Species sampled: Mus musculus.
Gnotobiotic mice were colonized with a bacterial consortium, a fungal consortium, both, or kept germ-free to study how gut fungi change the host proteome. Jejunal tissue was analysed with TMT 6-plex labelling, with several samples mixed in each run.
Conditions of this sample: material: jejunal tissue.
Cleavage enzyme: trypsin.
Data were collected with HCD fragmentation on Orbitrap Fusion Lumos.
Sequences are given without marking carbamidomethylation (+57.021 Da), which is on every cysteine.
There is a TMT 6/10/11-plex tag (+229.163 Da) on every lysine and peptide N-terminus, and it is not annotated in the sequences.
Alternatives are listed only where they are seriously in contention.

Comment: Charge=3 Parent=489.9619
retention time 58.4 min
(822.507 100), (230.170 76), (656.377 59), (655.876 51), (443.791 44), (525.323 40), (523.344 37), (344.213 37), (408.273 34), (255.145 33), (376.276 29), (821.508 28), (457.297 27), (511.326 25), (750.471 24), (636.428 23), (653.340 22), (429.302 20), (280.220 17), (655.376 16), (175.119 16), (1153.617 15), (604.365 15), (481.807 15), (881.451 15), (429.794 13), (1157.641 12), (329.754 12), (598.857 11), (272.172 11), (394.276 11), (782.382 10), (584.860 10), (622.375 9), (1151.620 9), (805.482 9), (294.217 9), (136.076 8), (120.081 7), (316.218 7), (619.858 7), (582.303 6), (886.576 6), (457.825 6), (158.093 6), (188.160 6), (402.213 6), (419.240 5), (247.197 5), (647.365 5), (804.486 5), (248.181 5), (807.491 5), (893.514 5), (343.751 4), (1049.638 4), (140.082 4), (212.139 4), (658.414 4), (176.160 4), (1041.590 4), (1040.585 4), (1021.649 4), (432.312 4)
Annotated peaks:
mz,ion
175.12,y1+ +R
272.17,y2+ +P
419.24,y3+ +F
582.30,y4+ +Y
653.34,y5+ +A
782.38,y6+ +E
881.45,y7+ +V
294.22,b1++ +K
343.75,b2++ +V
408.27,b3++ +E
886.58,b4+ +A
443.79,b4++
1049.64,b5+ +Y
525.32,b5++
598.86,b6++ +F
158.09,y1-NH3+
255.15,y2-NH3+
402.21,y3-NH3+
1021.65,a5+
120.08,imm F
136.08,imm Y
230.17,tag ion
Match: KVEAYFPR 99%
Bond coverage: 7 of 7; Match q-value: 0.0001; Species: Mus musculus; Stretches of unproven order: none